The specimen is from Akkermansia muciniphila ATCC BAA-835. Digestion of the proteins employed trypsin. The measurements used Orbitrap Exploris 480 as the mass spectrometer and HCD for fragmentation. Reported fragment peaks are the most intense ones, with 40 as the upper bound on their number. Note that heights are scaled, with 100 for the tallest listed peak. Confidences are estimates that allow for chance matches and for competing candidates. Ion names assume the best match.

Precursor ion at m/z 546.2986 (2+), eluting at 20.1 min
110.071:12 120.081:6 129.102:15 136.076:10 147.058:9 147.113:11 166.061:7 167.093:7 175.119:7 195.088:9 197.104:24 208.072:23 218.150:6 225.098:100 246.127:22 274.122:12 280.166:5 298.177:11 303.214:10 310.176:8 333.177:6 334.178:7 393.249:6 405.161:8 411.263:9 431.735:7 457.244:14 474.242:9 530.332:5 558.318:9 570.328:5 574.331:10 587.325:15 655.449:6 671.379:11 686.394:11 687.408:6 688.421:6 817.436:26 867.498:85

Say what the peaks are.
{"225.098": "b2+", "867.498": "y7+", "197.104": "a2+", "129.102": "y1-H2O+", "457.244": "y3+", "110.071": "Imm-H", "147.113": "y1+", "298.177": "internal PVT", "671.379": "y5+", "136.076": "Imm-Y", "411.263": "internal PVTI", "310.176": "y2+", "120.081": "Imm-F", "280.166": "internal PVT-H2O", "570.328": "y4+"}

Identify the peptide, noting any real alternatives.
SHPVTIFYK (99%)

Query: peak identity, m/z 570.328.
Ion: y4+. m/z: 570.328. Corresponds to the last 4 residues (IFYK), charge 1+.